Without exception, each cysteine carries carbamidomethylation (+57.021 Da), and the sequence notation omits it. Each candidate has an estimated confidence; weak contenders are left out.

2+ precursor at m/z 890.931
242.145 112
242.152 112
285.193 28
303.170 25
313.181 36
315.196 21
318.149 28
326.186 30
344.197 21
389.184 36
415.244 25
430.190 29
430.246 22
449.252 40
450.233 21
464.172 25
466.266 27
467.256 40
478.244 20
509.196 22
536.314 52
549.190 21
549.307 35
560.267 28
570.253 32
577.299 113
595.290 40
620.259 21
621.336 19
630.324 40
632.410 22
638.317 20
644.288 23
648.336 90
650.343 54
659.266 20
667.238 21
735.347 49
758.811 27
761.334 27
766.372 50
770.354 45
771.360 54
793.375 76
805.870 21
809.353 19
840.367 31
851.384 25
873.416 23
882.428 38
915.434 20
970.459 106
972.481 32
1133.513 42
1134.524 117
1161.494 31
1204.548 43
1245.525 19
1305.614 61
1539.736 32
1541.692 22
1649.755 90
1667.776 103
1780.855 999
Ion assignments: [(536.314, "y4"), (766.372, "y6"), (970.459, "y8"), (1133.513, "y9"), (1204.548, "y10"), (1305.614, "y11"), (1539.736, "y13"), (770.354, "y13²⁺"), (1667.776, "y14"), (242.152, "b2"), (313.181, "b3"), (577.299, "b5"), (648.336, "b6"), (1245.525, "b11"), (1649.755, "y14-H2O"), (560.267, "b5-NH3"), (630.324, "b6-H2O"), (793.375, "b7-H2O"), (851.384, "b8-NH3"), (735.347, "b13-H2O²⁺"), (809.353, "b14-NH3²⁺"), (285.193, "a3"), (882.428, "parent-NH3²⁺"), (1780.855, "parent")]
Likeliest peptide: LQAYTAYGFDDNKFK
Confidence in the match: 0.99
PTMs: none; Molecular formula: C83H117N19O25; Intensity explained: 64%; Bonds covered: 9 of 14

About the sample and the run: Biological source: Flavobacterium johnsoniae. Experimental condition: medium: CYE medium. Proteins were subjected to digestion with trypsin. The mass spectrometer was timsTOF Pro.